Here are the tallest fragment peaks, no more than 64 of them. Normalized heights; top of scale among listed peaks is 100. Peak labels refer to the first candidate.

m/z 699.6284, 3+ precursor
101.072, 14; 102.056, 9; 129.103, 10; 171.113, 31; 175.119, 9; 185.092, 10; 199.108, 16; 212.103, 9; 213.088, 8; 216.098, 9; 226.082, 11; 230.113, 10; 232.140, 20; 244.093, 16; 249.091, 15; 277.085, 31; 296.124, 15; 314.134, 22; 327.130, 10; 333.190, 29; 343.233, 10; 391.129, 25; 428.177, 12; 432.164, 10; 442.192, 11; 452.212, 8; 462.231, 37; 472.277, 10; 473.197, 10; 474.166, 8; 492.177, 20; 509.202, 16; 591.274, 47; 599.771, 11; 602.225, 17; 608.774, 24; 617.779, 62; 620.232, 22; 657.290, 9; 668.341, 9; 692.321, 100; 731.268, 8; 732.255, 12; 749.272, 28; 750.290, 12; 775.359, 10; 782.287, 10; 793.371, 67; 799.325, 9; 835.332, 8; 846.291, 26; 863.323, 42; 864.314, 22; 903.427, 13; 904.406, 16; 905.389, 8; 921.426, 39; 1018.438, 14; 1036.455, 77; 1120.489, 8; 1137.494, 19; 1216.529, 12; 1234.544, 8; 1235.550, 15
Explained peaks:
* 101.072 = Imm-Q
* 102.056 = Imm-E
* 171.113 = int(PT-CO)
* 175.119 = y1
* 199.108 = int(PT)
* 212.103 = int(NP)
* 213.088 = b2-CH4SO
* 216.098 = int(NT)
* 226.082 = int(EN-H2O)
* 230.113 = int(TQ)
* 232.140 = y2
* 244.093 = int(EN)
* 249.091 = a2
* 277.085 = b2
* 296.124 = int(PTD-H2O)
* 314.134 = int(PTD)
* 327.130 = b3-CH4SO
* 333.190 = y3
* 391.129 = b3
* 428.177 = b4-CH4SO
* 442.192 = int(ENPT)
* 452.212 = y8-H2O²⁺
* 462.231 = y4
* 473.197 = int(ENTQ)
* 474.166 = b4-H2O
* 492.177 = b4
* 591.274 = y5
* 602.225 = b5-H2O
* 608.774 = y11-H2O²⁺
* 617.779 = y11²⁺
* 620.232 = b5
* 692.321 = y6
* 731.268 = b6-H2O
* 732.255 = b6-NH3
* 749.272 = b6
* 775.359 = y7-H2O
* 793.371 = y7
* 799.325 = b7-CH4SO
* 846.291 = b7-NH3
* 863.323 = b7
* 903.427 = y8-H2O
* 904.406 = y8-NH3
* 921.426 = y8
* 1018.438 = y9-H2O
* 1036.455 = y9
* 1120.489 = y10-NH3
* 1137.494 = y10
* 1216.529 = y11-H2O
* 1234.544 = y11
First choice: M(+15.99)ENTQENPTDQTTEETGR
Est. probability: 99%
Formula: C80H129N25O39S
Calculated mass: 2095.8600 Da
Error: +1.6 ppm
Explained intensity: 87%
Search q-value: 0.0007
Protein's organism: Burkholderia thailandensis
Neutral mass: 2095.863 Da
Order not fixed by the main ion series: M1-E2

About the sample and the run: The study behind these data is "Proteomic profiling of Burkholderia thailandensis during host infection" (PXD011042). Species in the dataset: Homo sapiens and Burkholderia thailandensis. The sample: extract: total lysate (input); fraction: gel band 9. The protease here was trypsin. The instrument was Q Exactive.